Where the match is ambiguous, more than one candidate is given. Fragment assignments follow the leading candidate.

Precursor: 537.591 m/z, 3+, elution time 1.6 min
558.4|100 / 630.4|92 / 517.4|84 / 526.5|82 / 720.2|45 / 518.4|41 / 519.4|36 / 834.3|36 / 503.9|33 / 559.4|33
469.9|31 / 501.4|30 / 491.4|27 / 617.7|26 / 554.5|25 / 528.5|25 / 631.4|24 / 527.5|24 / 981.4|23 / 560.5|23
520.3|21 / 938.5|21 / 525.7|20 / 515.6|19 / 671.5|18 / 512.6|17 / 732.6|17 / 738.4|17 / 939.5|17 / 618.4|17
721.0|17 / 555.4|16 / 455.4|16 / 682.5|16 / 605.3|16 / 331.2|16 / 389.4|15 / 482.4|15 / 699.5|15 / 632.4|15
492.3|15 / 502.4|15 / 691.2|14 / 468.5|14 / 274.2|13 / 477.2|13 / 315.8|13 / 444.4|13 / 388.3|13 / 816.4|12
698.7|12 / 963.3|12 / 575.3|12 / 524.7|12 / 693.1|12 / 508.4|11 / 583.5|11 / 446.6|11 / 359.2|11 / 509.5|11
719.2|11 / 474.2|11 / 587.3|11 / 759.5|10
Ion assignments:
y3 388.3
y4 517.4
y5 630.4
y8(2+) 503.9
y10(2+) 617.7
y12(2+) 720.2
b6 605.3
b7 719.2
b8 834.3
b9 981.4
b9(2+) 491.4
b4-H2O 359.2
b5-H2O 474.2
b6-H2O 587.3
y5 M+1 631.4
Assignment: GDGFDLNDFLEQLK
ID confidence: 99%
Modified residues: none
Calculated mass: 1609.7624 Da
Cleavages seen: 8 of 13
Neutral mass: 1609.751 Da
Order not shown by the fragments: G1-D2, G3-F4, D5-L6, Q12-K14

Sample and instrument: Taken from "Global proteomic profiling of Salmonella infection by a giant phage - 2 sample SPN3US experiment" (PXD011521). The digestion used trypsin. The peptides were measured on LTQ Orbitrap Velos. Fragments were measured at unit resolution, so match them within 0.5 m/z.